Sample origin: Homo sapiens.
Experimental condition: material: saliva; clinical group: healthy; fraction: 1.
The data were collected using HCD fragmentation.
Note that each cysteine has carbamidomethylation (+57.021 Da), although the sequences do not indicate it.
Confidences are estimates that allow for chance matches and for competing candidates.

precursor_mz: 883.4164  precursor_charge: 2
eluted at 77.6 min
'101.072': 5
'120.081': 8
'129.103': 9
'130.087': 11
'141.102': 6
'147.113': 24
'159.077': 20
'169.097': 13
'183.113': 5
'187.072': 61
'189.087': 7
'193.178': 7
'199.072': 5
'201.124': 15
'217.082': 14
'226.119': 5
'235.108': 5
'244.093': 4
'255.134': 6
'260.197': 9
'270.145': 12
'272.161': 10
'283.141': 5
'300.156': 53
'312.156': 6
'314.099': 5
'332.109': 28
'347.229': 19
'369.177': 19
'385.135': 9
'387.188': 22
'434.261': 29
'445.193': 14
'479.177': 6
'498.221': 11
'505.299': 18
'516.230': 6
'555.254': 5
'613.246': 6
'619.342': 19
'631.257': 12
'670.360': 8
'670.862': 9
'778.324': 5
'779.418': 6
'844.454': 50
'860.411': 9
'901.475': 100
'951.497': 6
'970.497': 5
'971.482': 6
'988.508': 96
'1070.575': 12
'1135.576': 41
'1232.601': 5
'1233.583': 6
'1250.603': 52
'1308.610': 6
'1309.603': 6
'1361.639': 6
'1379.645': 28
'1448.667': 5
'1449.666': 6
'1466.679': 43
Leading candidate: DALSEDFSGPQNASSLK - 99%
Error: +0.9 ppm
Bond coverage: 14 of 16
Peaks accounted for:
'101.072': 5 imm Q
'120.081': 8 imm F
'129.103': 9 y1-18
'130.087': 11 y1-17
'141.102': 6 ?
'147.113': 24 y1
'159.077': 20 a2
'169.097': 13 ?
'183.113': 5 int. LS-18
'187.072': 61 b2
'189.087': 7 int. SE-28
'193.178': 7 ?
'199.072': 5 int. SE-18
'201.124': 15 int. LS
'217.082': 14 int. SE
'226.119': 5 int. PQ
'235.108': 5 int. FS
'244.093': 4 ?
'255.134': 6 ?
'260.197': 9 y2
'270.145': 12 ?
'272.161': 10 a3
'283.141': 5 int. GPQ
'300.156': 53 b3
'312.156': 6 ?
'314.099': 5 int. SED-18
'332.109': 28 int. SED
'347.229': 19 y3
'369.177': 19 b4-18
'385.135': 9 ?
'387.188': 22 b4
'434.261': 29 y4
'445.193': 14 int. LSED
'479.177': 6 int. SEDF
'498.221': 11 b5-18
'505.299': 18 y5
'516.230': 6 b5
'555.254': 5 ?
'613.246': 6 b6-18
'619.342': 19 y6
'631.257': 12 b6
'670.360': 8 ?
'670.862': 9 ?
'778.324': 5 b7
'779.418': 6 ?
'844.454': 50 y8
'860.411': 9 ?
'901.475': 100 y9
'951.497': 6 ?
'970.497': 5 y10-18
'971.482': 6 y10-17
'988.508': 96 y10
'1070.575': 12 ?
'1135.576': 41 y11
'1232.601': 5 y12-18
'1233.583': 6 y12-17
'1250.603': 52 y12
'1308.610': 6 ?
'1309.603': 6 ?
'1361.639': 6 y13-18
'1379.645': 28 y13
'1448.667': 5 y14-18
'1449.666': 6 y14-18 isotope
'1466.679': 43 y14